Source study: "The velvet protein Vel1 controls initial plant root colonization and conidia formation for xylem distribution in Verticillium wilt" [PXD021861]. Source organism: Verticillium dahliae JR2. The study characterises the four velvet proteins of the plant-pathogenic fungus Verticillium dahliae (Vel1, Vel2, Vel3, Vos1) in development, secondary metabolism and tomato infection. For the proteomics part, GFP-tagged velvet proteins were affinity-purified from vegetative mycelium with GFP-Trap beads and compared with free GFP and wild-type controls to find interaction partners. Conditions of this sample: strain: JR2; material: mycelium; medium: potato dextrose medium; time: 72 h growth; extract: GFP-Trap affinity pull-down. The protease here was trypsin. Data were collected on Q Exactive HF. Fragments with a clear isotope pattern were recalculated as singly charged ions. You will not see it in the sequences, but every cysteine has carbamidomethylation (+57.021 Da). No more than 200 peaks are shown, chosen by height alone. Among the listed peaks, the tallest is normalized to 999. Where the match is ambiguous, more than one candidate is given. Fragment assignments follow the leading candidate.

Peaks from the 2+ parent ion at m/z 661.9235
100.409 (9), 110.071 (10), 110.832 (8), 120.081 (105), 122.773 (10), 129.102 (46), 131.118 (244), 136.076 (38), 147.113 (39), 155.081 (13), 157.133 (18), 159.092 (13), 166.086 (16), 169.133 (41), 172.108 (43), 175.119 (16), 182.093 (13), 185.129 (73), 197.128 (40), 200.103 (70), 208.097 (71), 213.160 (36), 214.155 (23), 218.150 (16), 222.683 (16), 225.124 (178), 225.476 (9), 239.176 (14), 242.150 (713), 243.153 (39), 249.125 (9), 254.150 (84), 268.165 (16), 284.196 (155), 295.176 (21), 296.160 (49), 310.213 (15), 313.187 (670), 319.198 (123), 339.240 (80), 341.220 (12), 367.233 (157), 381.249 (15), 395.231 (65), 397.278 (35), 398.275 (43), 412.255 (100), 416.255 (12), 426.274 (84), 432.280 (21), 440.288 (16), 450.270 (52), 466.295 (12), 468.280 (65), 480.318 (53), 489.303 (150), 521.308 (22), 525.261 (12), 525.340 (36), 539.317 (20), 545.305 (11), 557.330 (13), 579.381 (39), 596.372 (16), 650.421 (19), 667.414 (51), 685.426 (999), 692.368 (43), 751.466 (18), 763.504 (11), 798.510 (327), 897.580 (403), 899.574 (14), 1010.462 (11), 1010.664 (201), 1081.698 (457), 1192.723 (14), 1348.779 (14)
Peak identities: 147.113 -> y1, 218.150 -> y2, 319.198 -> y3, 432.280 -> y4, 489.303 -> y5, 685.426 -> y7, 798.510 -> y8, 897.580 -> y9, 1010.664 -> y10, 1081.698 -> y11, 242.150 -> b2, 313.187 -> b3, 426.274 -> b4, 525.340 -> b5, 129.102 -> y1-H2O, 667.414 -> y7-H2O, 440.288 -> y9-H2O^2+, 1192.723 -> y12-NH3, 596.372 -> y12-H2O^2+, 225.124 -> b2-NH3, 295.176 -> b3-H2O, 296.160 -> b3-NH3, 214.155 -> a2, 398.275 -> a4, 157.133 -> AI-CO internal, 169.133 -> PV-CO internal, 172.108 -> QA-CO internal, 185.129 -> AI internal, 197.128 -> PV internal, 200.103 -> QA internal, 213.160 -> IV internal, 254.150 -> PVG internal, 284.196 -> AIV internal, 310.213 -> VIP internal, 367.233 -> IPVG internal, 397.278 -> AIVI internal, 412.255 -> QAIV internal, 468.280 -> PVGIT internal, 539.317 -> PVGITA internal, 243.153 -> b2 isotope
Top hit: IQAIVIPVGITAK
Reliability: 99%
Modifications: none
Chemical formula: C62H111N15O16
Calculated monoisotopic mass: 1321.8333 Da
Precursor error: -0.7 ppm
Explained intensity: 83%
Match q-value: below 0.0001
Protein match: proline--tRNA ligase (BJF96_g3605, A0A2J8F529)
Neutral mass: 1321.832 Da
Stretches of unproven order: I1-Q2, P7-V8